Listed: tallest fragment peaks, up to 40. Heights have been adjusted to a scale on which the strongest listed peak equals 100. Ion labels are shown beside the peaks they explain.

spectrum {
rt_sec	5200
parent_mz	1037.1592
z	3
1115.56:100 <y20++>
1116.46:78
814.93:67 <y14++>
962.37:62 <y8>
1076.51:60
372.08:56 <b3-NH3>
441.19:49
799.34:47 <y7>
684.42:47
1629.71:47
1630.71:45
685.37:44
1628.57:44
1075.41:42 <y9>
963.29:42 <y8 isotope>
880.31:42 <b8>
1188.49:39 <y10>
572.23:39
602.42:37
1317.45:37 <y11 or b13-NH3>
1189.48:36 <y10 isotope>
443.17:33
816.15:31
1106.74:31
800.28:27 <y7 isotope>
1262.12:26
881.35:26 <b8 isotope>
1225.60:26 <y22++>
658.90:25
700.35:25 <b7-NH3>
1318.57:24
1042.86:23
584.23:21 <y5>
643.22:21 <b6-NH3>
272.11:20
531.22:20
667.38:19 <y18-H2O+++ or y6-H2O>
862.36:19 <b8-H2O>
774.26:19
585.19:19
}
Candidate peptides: {"QLM(ox)AEAGYPDGQGFPTIELLYNTNEGHK": 0.90}
Modifications: oxidation on M3; Molecular formula: C137H205N35O46S; Intensity explained: 50%; Bond coverage: 8 of 27; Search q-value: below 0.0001; Source protein: ABC transporter, substrate-binding protein, family 5 (HMPREF0389_00804, D6GQ29); Protein positions: 374-401; Observed mass: 3108.456 Da; Residues whose order the peaks leave open: Q1-A6, G7-Y8, P9-F14, P15-E18, N22-T23, N24-K28

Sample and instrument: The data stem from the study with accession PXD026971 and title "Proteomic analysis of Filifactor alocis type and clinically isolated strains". Organism(s): Filifactor alocis. Experimental condition: material: cells; medium: fastidious anaerobe agar; time: 3 days; extract: tryptic digest (PreOmics iST). Digestion: trypsin. Recorded with HCD fragmentation (instrument: Orbitrap Fusion). Fragments were measured at unit resolution, so match them within 0.5 m/z.